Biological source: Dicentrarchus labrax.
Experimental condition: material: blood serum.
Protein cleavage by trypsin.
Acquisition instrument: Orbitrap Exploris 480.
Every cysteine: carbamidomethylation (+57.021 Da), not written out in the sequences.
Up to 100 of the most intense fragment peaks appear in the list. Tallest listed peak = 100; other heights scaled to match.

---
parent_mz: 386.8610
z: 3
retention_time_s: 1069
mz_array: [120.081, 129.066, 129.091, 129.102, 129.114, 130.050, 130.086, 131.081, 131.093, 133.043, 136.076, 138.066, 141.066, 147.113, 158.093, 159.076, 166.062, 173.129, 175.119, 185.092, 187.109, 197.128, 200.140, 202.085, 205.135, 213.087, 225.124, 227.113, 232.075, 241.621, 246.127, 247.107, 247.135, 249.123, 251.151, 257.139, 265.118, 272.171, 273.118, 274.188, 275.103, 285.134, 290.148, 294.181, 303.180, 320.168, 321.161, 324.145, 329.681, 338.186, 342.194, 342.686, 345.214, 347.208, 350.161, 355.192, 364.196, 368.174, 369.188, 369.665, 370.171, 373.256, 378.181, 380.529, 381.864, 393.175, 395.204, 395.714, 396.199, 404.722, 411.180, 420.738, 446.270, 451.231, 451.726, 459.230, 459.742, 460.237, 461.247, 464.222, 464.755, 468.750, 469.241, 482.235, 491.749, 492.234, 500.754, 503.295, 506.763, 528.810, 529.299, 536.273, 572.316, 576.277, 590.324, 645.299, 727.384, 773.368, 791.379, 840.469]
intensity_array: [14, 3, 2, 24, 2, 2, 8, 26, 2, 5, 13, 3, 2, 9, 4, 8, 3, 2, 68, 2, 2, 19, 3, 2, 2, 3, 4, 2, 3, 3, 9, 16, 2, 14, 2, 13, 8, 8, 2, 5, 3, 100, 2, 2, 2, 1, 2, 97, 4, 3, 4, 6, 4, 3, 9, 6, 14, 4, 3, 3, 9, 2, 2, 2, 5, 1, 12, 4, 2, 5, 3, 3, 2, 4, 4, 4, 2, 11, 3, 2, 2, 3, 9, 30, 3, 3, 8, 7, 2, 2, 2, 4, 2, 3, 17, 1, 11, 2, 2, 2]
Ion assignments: {"imm R": 129.114, "a2": 131.081, "imm C(cam)": 133.043, "b2-H2O": 141.066, "y1-NH3": 158.093, "b2": 159.076, "y1": 175.119, "y7-H2O^2": 355.192, "y7^2": 364.196, "IHSG internal": 395.204, "CIH internal": 411.180, "y8^2": 420.738, "y4": 446.270, "y9-H2O^2": 491.749, "y9^2": 500.754, "y5": 503.295, "y10^2": 536.273, "y6-H2O": 572.316, "y6": 590.324, "y7": 727.384, "y8": 840.469}
Likeliest peptide: SACIHSGSALR (0.99)
Modifications: only the fixed ones | Elemental formula: C46H79N17O16S | Theoretical neutral mass: 1157.5611 Da | Cleavages seen: 8 of 10 | Source protein: SRCR domain-containing protein (A0A8C4DVX8) | Residues: 430-440 | Organism: Dicentrarchus labrax | Neutral mass: 1157.561 Da | Order taken from the database: S8-L10